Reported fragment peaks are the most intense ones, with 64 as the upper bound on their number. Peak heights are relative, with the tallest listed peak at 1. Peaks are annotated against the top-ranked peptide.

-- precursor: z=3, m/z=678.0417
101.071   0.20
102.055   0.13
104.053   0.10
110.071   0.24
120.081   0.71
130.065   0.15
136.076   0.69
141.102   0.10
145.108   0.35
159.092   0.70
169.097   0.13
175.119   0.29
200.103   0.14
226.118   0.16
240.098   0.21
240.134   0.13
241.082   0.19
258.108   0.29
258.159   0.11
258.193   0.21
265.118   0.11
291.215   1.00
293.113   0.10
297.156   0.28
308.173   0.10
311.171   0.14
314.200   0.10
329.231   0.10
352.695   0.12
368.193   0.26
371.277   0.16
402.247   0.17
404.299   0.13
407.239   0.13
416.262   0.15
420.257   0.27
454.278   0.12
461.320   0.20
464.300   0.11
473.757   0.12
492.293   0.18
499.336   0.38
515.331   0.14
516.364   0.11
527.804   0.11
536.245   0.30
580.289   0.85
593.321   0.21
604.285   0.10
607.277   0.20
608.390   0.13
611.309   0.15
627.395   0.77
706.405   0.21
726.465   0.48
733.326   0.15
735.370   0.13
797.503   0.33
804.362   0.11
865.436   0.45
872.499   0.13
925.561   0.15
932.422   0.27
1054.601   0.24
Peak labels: 101.071: immonium Q, 102.055: immonium E, 145.108: whole tag, 159.092: immonium W, 200.103: internal-AQ, 240.098: internal-QE-H2O, 258.108: internal-QE, 258.193: b1+, 291.215: y1+, 371.277: b2+, 402.247: y2-H2O+, 420.257: y2+, 499.336: b3+, 580.289: y3+, 627.395: b4+, 726.465: b5+, 797.503: b6+, 865.436: y5+, 925.561: b7+, 1054.601: b8+
Match: [+144.1021]-LIQQVAQEIWVC[+57.0215]EK[+144.1021] - very high
Elemental formula: C86[13C]6H150N22[15N]2O25S; Calculated monoisotopic mass: 2031.1067 Da; Bonds covered: 12 of 13; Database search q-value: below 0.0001; Source protein: ATP-binding cassette sub-family F member 2 (Abcf2, Q99LE6); Protein positions: 580-593; Organism: Mus musculus; Neutral mass: 2031.103 Da

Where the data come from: Sample source (organism): Mus musculus. Digestion protease: trypsin. Acquired on Q Exactive.